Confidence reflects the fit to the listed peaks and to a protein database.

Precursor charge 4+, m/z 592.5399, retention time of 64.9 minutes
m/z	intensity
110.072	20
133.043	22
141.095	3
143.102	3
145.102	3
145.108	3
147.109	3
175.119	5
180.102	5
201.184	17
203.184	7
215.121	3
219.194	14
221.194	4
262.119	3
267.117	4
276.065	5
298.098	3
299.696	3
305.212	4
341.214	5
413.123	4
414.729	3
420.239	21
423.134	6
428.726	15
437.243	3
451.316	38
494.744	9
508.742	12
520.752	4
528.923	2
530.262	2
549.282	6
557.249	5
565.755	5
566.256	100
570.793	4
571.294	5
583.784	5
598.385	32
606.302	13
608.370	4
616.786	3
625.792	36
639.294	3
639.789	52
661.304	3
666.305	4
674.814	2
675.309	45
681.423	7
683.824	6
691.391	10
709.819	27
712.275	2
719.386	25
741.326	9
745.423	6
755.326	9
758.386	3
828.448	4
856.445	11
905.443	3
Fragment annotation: imm. H = 110.07 | imm. C(cam) = 133.04 | int C[Carbamidomethyl]D = 276.07 | int HC[Carbamidomethyl] = 298.10 | y2^2+ = 299.70 | whole tag = 305.21 | int HC[Carbamidomethyl]D = 413.12 | b1 = 420.24 | int C[Carbamidomethyl]DF = 423.13 | b5^2+ = 428.73 | y1 = 451.32 | b6^2+ = 508.74 | b2 = 549.28 | b7-H2O^2+ = 557.25 | b7^2+ = 566.26 | y2 = 598.39 | b3 = 606.30 | b8^2+ = 639.79 | b9-H2O^2+ = 666.31 | b9^2+ = 675.31 | y3-CH4SO = 681.42 | a4 = 691.39 | b4 = 719.39 | y3 = 745.42 | b10^2+ = 755.33 | a5 = 828.45 | b5 = 856.45
Leading candidate: [iTRAQ8plex]-DEGLHC[Carbamidomethyl]DFAC[Carbamidomethyl]LM[Oxidation]FK[iTRAQ8plex]
How sure: firm
Elemental formula: C89[13C]14H159N25[15N]2O30S3
Explained intensity: 68%
Bond coverage: 13 of 13

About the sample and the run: Sample origin: Rattus rattus. Sample details: material: INS-1E insulinoma cells; strain: INS-1E. Digestion was done with trypsin. Precursors were fragmented using HCD; instrument: LTQ Orbitrap Velos.